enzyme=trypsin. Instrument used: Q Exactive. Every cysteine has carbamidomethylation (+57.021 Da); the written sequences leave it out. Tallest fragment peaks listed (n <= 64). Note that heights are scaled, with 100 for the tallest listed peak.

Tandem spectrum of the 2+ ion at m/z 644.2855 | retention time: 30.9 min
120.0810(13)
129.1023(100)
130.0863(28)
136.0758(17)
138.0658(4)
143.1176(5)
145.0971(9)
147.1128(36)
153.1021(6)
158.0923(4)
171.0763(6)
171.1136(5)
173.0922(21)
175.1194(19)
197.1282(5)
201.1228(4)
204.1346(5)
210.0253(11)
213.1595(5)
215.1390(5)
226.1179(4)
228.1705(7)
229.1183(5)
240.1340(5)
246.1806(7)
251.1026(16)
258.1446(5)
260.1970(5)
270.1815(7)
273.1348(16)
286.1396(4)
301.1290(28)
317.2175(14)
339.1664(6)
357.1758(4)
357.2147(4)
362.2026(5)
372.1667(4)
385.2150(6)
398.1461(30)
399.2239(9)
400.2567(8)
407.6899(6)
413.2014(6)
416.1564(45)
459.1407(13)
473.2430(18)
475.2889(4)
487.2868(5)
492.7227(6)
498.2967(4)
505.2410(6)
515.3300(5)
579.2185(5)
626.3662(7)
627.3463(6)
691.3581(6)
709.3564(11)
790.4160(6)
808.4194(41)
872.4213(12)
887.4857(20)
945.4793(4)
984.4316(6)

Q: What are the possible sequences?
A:
1) DYHYGTSM[Oxidation]GLK | very high

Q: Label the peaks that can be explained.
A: 129.10 [y1-H2O]; 416.16 [b3]; 808.42 [y8-CH4SO]; 147.11 [y1]; 398.15 [b3-H2O]; 130.09 [y1-NH3]; 473.24 [y9-CH4SO++]; 136.08 [imm Y]; 251.10 [a2]; 317.22 [y3]; 872.42 [y8]; 709.36 [y7]; 400.26 [y4-CH4SO]; 505.24 [y9++]; 487.29 [y5-CH4SO]; 260.20 [y2]; 579.22 [b4]; 945.48 [y9-CH4SO]